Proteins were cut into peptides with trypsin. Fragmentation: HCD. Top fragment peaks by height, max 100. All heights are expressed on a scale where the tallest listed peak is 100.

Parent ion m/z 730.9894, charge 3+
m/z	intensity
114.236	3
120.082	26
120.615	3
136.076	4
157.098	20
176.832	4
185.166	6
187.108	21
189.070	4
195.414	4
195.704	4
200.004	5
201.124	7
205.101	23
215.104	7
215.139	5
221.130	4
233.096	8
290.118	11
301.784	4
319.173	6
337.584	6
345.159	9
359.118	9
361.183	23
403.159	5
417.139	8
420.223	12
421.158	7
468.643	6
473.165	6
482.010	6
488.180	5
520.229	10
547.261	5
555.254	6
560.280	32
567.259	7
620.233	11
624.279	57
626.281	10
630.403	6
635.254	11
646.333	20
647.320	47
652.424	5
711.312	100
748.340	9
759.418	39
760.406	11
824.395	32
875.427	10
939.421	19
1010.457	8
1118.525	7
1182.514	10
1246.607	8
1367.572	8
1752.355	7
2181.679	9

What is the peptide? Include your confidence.
TMGMVDIFNGDADLSGM(ox)TGSR [near certain]

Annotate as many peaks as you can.
F immonium at 120.08 | int. VD-CO at 187.11 | int. MG at 189.07 | int. LS at 201.12 | a2 at 205.10 | int. VD at 215.10 | b2 at 233.10 | b3 at 290.12 | y3 at 319.17 | int. GDAD at 359.12 | y4 at 420.22 | b4 at 421.16 | b5 at 520.23 | y6-CH4SO at 560.28 | y5 at 567.26 | y6 at 624.28 | b6 at 635.25 | y7 at 711.31 | b7 at 748.34 | y8 at 824.40 | y9-CH4SO at 875.43 | y9 at 939.42 | y10 at 1010.46 | y12 at 1182.51 | b13 at 1367.57

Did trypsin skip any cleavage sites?
None present.

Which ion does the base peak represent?
The ion observed at m/z 711.312 is y7. It represents the last 7 residues (SGMTGSR), charge 1+.

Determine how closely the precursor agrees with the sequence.
Theory gives m/z 730.9870; the error is then +3.3 ppm.

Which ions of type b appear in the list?
b2, b3, b4, b5, b6, b7 and b13.